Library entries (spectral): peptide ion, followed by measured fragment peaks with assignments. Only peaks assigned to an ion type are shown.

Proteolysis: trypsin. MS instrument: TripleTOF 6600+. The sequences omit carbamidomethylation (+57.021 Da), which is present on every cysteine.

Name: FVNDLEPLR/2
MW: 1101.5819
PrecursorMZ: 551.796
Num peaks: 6
219.149 23 a2
247.146 19 b2
385.260 19 y3
627.383 16 y5
742.408 7 y6
856.450 100 y7
Match confidence: 0.95